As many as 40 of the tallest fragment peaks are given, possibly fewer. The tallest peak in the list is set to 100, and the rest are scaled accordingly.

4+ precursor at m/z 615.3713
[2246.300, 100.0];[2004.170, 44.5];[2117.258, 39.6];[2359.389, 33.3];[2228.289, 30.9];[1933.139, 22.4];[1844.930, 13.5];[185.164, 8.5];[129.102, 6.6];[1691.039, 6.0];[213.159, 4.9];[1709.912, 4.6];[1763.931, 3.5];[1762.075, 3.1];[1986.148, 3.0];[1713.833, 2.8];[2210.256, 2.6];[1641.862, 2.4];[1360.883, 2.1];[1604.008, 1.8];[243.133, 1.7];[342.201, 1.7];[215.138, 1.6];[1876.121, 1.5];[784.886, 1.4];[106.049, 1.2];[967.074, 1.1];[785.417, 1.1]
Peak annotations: 1360.883 -> y11 | 1604.008 -> y13 | 1691.039 -> y14 | 1762.075 -> y15 | 1876.121 -> y16 | 1933.139 -> y17 | 967.074 -> y17^2 | 2004.170 -> y18 | 2117.258 -> y19 | 2246.300 -> y20 | 2359.389 -> y21 | 213.159 -> b2 | 342.201 -> b3 | 1986.148 -> y18-H2O | 2228.289 -> y20-H2O | 185.164 -> a2 | 215.138 -> internal-IT | 243.133 -> internal-LE
Candidate: VLELAGNASKDLKVKRITPRHL - 90%
Mods: none; Elemental formula: C109H192N34O30; Calculated monoisotopic mass: 2457.4544 Da; Precursor mass error: +0.7 ppm; Share of listed intensity explained: 89%; Bonds covered: 10 of 21

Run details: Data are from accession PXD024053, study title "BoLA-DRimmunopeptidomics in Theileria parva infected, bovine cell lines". organism=Bos taurus. Cell lysis, BoLA-I depletion then BoLA-DR immunoaffinity capture (ILA-21), acid elution, RP-HPLC fractionation with odd/even pooling; nanoLC-MS/MS on PepMap C18, HCD top20 on Orbitrap Fusion Lumos or Q Exactive HF-X. Sample preparation did not include digestion with a protease.